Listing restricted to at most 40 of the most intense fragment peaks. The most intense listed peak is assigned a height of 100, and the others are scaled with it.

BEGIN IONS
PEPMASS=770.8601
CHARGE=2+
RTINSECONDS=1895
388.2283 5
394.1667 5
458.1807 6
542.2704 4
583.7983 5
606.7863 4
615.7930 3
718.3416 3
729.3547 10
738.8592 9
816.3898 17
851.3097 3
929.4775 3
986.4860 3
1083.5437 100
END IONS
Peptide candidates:
#1 YFM(ox)PGLSPEDAAAR - confident
Molecular formula: C68H101N17O22S
Calculated mass: 1539.7028 Da
Bonds covered: 7 of 13
Protein match: Photosynthetic NDH subunit of lumenal location 2, chloroplastic (PNSL2, Q9XI73)
Residues: 79-92
Organism: Arabidopsis thaliana
Order not shown by the fragments: Y1-F2, P8-D10, A11-R14
Assignments: 388.2283 (y4), 458.1807 (b3), 542.2704 (y11(2+)), 583.7983 (y12-CH4SO(2+)), 606.7863 (y12-H2O(2+)), 615.7930 (y12(2+)), 729.3547 (y7), 738.8592 (parent-CH4SO(2+)), 816.3898 (y8), 929.4775 (y9), 986.4860 (y10), 1083.5437 (y11)

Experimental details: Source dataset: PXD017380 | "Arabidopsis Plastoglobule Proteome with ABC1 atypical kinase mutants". Species of origin: Arabidopsis thaliana. Experimental condition: strain: Col-0; time: 2.5 weeks growth; medium: soil, 16 hour photoperiod. The digest was prepared with trypsin. MS/MS acquired on Q Exactive.